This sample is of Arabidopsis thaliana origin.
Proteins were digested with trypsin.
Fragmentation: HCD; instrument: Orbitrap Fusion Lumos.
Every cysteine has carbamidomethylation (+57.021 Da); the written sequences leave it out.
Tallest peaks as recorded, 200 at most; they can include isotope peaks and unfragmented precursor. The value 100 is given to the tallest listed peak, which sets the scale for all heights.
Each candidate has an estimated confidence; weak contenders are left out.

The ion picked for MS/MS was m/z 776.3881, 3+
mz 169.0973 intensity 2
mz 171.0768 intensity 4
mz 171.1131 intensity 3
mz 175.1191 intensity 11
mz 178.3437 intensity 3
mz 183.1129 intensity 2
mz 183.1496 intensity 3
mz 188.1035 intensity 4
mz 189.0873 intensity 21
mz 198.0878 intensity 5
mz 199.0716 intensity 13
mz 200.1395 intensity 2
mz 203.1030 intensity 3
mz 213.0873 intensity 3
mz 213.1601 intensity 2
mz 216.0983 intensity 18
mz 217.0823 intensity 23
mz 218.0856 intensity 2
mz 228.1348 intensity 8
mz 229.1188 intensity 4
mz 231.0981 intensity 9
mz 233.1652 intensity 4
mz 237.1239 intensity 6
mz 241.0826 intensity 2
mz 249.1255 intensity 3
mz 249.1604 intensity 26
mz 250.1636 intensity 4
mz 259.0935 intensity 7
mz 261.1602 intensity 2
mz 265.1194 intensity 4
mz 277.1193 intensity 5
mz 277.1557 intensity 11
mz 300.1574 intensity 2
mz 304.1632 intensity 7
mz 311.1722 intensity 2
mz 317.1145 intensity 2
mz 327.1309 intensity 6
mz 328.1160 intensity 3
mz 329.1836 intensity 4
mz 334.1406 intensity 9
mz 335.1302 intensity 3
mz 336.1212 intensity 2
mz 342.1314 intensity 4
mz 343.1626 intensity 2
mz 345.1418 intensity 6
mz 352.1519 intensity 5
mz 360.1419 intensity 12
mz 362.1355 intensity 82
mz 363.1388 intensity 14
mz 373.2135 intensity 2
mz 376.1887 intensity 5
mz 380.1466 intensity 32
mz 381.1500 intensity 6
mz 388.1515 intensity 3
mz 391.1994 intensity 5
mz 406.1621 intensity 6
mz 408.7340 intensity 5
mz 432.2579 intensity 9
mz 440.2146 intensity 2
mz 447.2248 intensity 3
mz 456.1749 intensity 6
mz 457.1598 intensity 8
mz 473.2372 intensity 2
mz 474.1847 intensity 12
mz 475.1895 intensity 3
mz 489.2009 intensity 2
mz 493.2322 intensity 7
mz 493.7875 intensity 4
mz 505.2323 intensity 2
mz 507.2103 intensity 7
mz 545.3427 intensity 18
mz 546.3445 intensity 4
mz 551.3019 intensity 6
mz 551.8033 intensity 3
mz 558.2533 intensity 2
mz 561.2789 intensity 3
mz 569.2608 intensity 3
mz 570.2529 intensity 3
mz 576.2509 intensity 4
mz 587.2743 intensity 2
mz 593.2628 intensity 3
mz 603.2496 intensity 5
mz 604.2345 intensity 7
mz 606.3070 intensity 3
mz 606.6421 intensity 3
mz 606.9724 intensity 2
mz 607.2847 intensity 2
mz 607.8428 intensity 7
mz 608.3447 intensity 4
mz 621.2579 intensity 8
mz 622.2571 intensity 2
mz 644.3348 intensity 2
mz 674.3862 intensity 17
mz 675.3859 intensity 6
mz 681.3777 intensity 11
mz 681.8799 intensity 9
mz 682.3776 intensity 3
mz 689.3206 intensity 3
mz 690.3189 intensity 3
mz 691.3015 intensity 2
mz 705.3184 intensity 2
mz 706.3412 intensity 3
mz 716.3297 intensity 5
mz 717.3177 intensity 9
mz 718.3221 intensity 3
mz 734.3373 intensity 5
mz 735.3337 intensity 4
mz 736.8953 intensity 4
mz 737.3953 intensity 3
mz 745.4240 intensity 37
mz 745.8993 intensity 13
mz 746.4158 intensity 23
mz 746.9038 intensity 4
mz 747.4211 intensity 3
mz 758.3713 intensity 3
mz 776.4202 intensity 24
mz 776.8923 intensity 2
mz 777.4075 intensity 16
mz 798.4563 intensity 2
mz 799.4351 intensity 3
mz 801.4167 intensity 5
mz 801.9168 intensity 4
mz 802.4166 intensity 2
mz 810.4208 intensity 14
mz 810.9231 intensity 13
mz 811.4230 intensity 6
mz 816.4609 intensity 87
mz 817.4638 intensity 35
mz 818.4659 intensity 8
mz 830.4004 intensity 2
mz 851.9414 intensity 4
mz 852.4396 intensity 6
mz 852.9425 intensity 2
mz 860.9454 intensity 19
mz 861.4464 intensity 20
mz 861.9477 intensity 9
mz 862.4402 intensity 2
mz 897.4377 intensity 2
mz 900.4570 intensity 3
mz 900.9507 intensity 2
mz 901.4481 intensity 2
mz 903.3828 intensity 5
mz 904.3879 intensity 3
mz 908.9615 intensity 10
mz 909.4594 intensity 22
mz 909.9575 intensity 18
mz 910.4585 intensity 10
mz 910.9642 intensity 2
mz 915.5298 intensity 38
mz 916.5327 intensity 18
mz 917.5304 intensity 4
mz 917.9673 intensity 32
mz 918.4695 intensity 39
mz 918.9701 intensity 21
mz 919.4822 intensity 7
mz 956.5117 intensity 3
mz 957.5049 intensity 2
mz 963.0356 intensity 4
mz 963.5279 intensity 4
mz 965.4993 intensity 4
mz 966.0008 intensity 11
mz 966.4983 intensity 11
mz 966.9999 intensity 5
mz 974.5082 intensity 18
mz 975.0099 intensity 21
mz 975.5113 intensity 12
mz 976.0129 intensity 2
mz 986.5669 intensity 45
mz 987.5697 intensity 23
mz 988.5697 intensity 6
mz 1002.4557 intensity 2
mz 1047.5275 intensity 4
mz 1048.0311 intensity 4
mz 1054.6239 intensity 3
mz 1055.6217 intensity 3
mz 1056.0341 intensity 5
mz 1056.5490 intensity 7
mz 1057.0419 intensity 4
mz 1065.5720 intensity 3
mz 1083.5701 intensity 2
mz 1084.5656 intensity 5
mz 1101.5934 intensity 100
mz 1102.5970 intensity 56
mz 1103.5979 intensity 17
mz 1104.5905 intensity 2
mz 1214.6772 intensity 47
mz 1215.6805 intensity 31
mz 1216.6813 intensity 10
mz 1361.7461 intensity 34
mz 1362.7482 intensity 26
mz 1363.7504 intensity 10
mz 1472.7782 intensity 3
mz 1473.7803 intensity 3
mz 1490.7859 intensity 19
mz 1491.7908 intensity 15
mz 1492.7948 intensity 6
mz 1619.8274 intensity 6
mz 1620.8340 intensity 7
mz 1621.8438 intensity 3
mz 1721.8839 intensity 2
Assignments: 175.12 y1 +R | 304.16 y2 +E | 432.26 y3 +K | 545.34 y4 +L | 674.39 y5 +E | 745.42 y6 +A | 373.21 y6^2 | 816.46 y7 +A | 408.73 y7^2 | 915.53 y8 +V | 986.57 y9 +A | 493.79 y9^2 | 1101.59 y10 +D | 551.30 y10^2 | 1214.68 y11 +I | 607.84 y11^2 | 1361.75 y12 +F | 681.38 y12^2 | 1490.79 y13 +E | 745.90 y13^2 | 1619.83 y14 +E | 810.42 y14^2 | 860.95 y15^2 +T | 917.97 y16^2 +N | 974.51 y17^2 +L | 1056.03 y18^2 +Y | 217.08 b2 +DT | 380.15 b3 +Y | 493.23 b4 +L | 329.18 y5-NH3^2 | 798.46 y7-H2O | 799.44 y7-NH3 | 1084.57 y10-NH3 | 1472.78 y13-H2O | 736.90 y13-H2O^2 | 801.42 y14-H2O^2 | 851.94 y15-H2O^2 | 852.44 y15-NH3^2 | 908.96 y16-H2O^2 | 909.46 y16-NH3^2 | 965.50 y17-H2O^2 | 966.00 y17-NH3^2 | 1047.53 y18-NH3^2 | 199.07 b2-H2O | 362.14 b3-H2O | 691.30 b6-NH3 | 189.09 a2 | 352.15 a3 | 171.11 internal AV | 188.10 internal NT-CO | 198.09 internal NT-H2O | 200.14 internal LN-CO | 203.10 internal TE-CO | 213.09 internal TE-H2O | 216.10 internal NT | 228.13 internal LN | 229.12 internal ID | 231.10 internal TE | 233.17 internal FI-CO | 237.12 internal TY-CO | 241.08 internal EE-H2O | 249.13 internal EF-CO | 249.16 internal YL-CO | 259.09 internal EE | 261.16 internal FI | 265.12 internal TY | 277.12 internal EF | 277.16 internal YL | 300.16 internal IDA | 327.13 internal NTE-H2O | 342.13 internal TEE-H2O | 345.14 internal NTE | 360.14 internal TEE | 376.19 internal FID | 388.15 internal EEF-H2O | 391.20 internal YLN | 406.16 internal EEF | 447.22 internal FIDA | 474.18 internal NTEE | 505.23 internal EFID | 507.21 internal TEEF | 218.09 b2+i | 250.16 internal YL-CO+i | 363.14 b3-H2O+i | 381.15 b3+i | 475.19 internal NTEE+i | 546.34 y4+i | 551.80 y10^2+i | 608.34 y11^2+i | 675.39 y5+i | 681.88 y12^2+i | 682.38 y12^2+2i | 737.40 y13-H2O^2+i | 801.92 y14-H2O^2+i | 802.42 y14-H2O^2+2i | 810.92 y14^2+i | 811.42 y14^2+2i | 817.46 y7+i | 818.47 y7+2i | 852.94 y15-NH3^2+i | 861.45 y15^2+i | 861.95 y15^2+2i | 909.96 y16-NH3^2+i | 910.46 y16-NH3^2+2i | 910.96 y16-NH3^2+3i | 916.53 y8+i | 917.53 y8+2i | 918.47 y16^2+i | 918.97 y16^2+2i | 966.50 y17-NH3^2+i | 967.00 y17-NH3^2+2i | 975.01 y17^2+i | 975.51 y17^2+2i | 976.01 y17^2+3i | 987.57 y9+i | 988.57 y9+2i | 1048.03 y18-NH3^2+i | 1102.60 y10+i | 1103.60 y10+2i | 1215.68 y11+i | 1216.68 y11+2i | 1362.75 y12+i | 1363.75 y12+2i | 1473.78 y13-H2O+i | 1491.79 y13+i | 1492.79 y13+2i | 1620.83 y14+i | 1621.84 y14+2i
Putative IDs:
1. DTYLNTEEFIDAVAAELKER, 99%
Modified residues: none; Error: +4.1 ppm; Explained intensity: 84%; Precursor neutral mass: 2326.142 Da; Stretches of unproven order: D1-T2